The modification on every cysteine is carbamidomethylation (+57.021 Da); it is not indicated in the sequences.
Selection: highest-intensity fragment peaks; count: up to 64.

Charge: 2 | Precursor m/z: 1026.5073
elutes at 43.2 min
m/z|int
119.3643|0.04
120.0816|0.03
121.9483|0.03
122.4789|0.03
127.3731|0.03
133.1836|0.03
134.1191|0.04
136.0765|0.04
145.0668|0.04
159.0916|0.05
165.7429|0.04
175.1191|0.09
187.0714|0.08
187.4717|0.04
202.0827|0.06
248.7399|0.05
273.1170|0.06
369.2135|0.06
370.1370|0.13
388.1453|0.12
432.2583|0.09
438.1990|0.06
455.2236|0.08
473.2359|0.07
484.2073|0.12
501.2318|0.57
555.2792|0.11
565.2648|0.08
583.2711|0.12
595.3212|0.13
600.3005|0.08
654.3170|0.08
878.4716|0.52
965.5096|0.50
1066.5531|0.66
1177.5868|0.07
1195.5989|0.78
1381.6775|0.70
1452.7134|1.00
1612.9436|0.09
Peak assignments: y1 = 175.1191, y4 = 432.2583, y5 = 595.3212, y8 = 878.4716, y9 = 965.5096, y10 = 1066.5531, y11 = 1195.5989, y12 = 1381.6775, y13 = 1452.7134, b2 = 187.0714, b4 = 388.1453, b5 = 501.2318, b6 = 600.3005, y11-H2O = 1177.5868, b4-H2O = 370.1370, b5-NH3 = 484.2073, b6-NH3 = 583.2711, b7-NH3 = 654.3170, a5 = 473.2359, int SN = 202.0827, immonium Y = 136.0765, immonium W = 159.0916
Top candidate: DASNLVAWETSPSVYSGIR - 99%
Elemental formula: C90H138N24O31
Calculated monoisotopic mass: 2050.9960 Da
Precursor error: +2.0 ppm
Matched intensity: 87%
From protein: Inositol polyphosphate-5-phosphatase A (INPP5A, Q14642)
Precursor neutral mass: 2051.000 Da
Order not shown by the fragments: D1-A2, S3-N4, P12-V14, S16-I18

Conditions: The origin of the sample is Homo sapiens. Fragmentation was done with HCD.